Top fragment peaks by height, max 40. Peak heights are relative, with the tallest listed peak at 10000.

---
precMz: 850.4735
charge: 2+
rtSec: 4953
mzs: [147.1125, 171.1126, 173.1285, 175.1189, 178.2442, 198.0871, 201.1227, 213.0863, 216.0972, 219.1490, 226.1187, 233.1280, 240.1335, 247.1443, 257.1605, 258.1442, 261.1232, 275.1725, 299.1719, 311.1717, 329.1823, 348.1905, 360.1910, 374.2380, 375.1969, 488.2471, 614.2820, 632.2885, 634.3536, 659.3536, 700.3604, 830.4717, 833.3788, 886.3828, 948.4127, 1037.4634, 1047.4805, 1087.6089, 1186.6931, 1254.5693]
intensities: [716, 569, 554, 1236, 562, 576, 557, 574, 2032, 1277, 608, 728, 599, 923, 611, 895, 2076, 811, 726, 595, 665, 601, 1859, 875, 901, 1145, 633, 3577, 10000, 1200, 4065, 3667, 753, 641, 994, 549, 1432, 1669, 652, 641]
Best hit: NTLGQVGSIPVPYVQK
Match probability: 0.99
Modified residues: none
Elemental formula: C77H126N20O23
Intensity explained: 60%
Bond coverage: 9 of 15
Protein: Adapter molecule Crk (g.22058, A0A1B6G2X3)
Residues: 149-164
Residues whose order the peaks leave open: N1-T2, G4-Q5, G7-I9, P10-V11, P12-Y13
Labelled peaks:
- y_5, 634.3536
- y_7, 830.4717
- int. PY, 261.1232
- b_2, 216.0972
- int. VPY, 360.1910
- y_10, 1087.6089
- int. PYVQ, 488.2471
- y_2-NH3, 258.1442
- y_3, 374.2380
- y_2, 275.1725
- int. PY-CO, 233.1280
- int. LGQ, 299.1719
- y_1, 147.1125
- b_3, 329.1823
- y_11, 1186.6931
- y_2-H2O, 257.1605
- b_3-H2O, 311.1717
- b_2-H2O, 198.0871
- int. LG, 171.1126
- int. SI, 201.1227
- int. SI-CO, 173.1285

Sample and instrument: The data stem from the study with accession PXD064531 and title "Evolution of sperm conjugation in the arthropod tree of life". Experimental condition: organism: Cuerna striata; material: spermatostyles (pooled from several males); extract: SDS-PAGE gel slice, in-gel tryptic digest; fraction: gel slice 4. Enzyme: trypsin. MS instrument: Orbitrap Fusion Lumos.